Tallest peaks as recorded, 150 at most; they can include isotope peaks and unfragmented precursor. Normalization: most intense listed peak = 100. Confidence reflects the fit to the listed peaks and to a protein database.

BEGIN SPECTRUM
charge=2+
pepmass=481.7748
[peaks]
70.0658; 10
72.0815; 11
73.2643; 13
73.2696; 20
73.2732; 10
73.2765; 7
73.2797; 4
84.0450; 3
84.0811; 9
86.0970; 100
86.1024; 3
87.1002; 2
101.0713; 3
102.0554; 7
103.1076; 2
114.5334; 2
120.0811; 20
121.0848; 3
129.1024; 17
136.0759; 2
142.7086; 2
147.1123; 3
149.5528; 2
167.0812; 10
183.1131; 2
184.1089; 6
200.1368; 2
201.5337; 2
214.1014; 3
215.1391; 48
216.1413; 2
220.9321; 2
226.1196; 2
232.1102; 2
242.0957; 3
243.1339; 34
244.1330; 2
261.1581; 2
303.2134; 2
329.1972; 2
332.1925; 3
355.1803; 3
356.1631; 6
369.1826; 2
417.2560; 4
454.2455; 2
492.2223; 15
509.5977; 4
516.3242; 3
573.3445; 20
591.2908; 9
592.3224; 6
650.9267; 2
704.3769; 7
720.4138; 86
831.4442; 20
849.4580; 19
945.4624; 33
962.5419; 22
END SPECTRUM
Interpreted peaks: y(1) at 147.1123; y(2) at 303.2134; y(3) at 417.2560; y(4) at 516.3242; y(5) at 573.3445; y(6) at 720.4138; y(7) at 849.4580; b(2) at 243.1339; y(1)-H2O at 129.1024; y(7)-H2O at 831.4442; a(2) at 215.1391; precursor at 962.5419; Imm-V at 72.0815; Imm-E-H2O at 84.0450; Imm-K-NH3 at 84.0811; Imm-L/I at 86.0970; Imm-E at 102.0554; Imm-F at 120.0811; Imm-L/I 13C at 87.1002; Imm-F 13C at 121.0848; a(2) 13C at 216.1413
Matches:
- IEFGVNRK | 99%
PTMs: none
Theoretical neutral mass: 961.5345 Da
Error: +0.6 ppm
Matched intensity: 67%
Bonds covered: 7 of 7
From protein: PurE domain-containing protein (NEMVEDRAFT_v1g142804, A7T273)
Residues: 190-197
Organism: Nematostella vectensis
Measured neutral mass: 961.535 Da

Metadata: This sample is of Nematostella vectensis origin. Protein digestion was performed with trypsin. Note that the instrument was Q Exactive. Fragment m/z values are singly charged equivalents where a charge could be assigned, and as recorded otherwise.